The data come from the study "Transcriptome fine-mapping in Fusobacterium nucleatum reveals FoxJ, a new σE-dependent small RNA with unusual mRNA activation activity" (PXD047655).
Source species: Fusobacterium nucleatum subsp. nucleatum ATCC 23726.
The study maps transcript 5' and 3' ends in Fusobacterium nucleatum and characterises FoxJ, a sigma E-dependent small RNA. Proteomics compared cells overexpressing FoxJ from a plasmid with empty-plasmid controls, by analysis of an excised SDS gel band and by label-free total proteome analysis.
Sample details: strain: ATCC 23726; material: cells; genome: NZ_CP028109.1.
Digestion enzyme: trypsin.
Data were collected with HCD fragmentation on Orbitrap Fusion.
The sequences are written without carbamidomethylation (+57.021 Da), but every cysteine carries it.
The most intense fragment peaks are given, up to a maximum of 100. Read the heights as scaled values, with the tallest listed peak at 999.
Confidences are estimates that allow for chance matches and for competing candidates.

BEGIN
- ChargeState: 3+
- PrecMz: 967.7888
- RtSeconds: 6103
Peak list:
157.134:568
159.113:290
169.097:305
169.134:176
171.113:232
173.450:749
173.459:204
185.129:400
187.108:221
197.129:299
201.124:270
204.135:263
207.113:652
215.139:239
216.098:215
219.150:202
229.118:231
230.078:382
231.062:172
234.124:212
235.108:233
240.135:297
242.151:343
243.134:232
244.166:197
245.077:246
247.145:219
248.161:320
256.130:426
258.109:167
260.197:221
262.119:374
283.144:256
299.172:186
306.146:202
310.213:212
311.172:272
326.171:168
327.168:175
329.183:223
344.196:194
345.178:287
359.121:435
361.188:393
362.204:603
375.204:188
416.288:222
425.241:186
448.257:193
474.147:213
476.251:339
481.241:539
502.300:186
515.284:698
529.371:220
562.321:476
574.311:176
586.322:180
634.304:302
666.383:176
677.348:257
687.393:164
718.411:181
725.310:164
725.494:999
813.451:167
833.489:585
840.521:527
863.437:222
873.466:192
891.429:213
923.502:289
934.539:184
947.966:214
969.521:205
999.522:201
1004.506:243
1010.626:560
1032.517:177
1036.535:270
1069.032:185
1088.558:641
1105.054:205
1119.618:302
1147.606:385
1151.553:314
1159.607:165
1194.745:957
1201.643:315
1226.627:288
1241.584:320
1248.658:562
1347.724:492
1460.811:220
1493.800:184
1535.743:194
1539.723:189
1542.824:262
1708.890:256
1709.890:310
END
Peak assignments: 248.16 -> y2; 362.20 -> y3; 562.32 -> y5; 677.35 -> y6; 1539.72 -> y12; 891.43 -> y14^2+; 947.97 -> y15^2+; 1004.51 -> y16^2+; 1069.03 -> y17^2+; 187.11 -> b2; 344.20 -> y3-18; 345.18 -> y3-17; 169.10 -> b2-18; 256.13 -> b3-18; 159.11 -> a2
Proposed peptide: VSSFNDDEIILERNENYWDSINTK
Est. probability: 0.90
Mods: none
Formula: C126H189N33O46
Precursor error: -0.6 ppm
Cleavages seen: 10 of 23
Protein: ABC transporter, substrate-binding protein, family 5 (oppA2, D5RBS0)
Protein positions: 201-224
Organism: Fusobacterium nucleatum
Residues whose order the peaks leave open: V1-S2, S3-D7, L11-E12, R13-W18, S20-I21, T23-K24